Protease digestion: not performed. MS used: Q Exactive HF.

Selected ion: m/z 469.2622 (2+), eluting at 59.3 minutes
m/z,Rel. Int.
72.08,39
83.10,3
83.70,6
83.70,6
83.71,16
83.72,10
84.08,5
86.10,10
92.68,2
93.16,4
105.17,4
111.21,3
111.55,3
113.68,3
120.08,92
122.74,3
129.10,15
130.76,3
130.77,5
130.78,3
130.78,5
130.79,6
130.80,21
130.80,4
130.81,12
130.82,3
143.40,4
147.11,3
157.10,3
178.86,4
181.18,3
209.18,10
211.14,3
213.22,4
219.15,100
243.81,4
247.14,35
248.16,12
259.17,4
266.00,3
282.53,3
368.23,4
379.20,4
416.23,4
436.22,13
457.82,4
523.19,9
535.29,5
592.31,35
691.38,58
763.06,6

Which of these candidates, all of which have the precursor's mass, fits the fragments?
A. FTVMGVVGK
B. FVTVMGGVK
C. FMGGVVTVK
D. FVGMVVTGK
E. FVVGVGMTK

Option E: FVVGVGMTK. Ion types: b and y; matched: 1 for A, 3 for B, 1 for C, 3 for D and 8 for E.

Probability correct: 0.99
Annotated peaks: 219.15: a2 | 120.08: imm(F) | 691.38: y7 | 72.08: imm(V) | 592.31: y6 | 247.14: b2 | 129.10: y1-H2O | 436.22: y4 | 248.16: y2 | 84.08: imm(K-NH3) | 535.29: y5 | 379.20: y3 | 147.11: y1 | 157.10: int. VG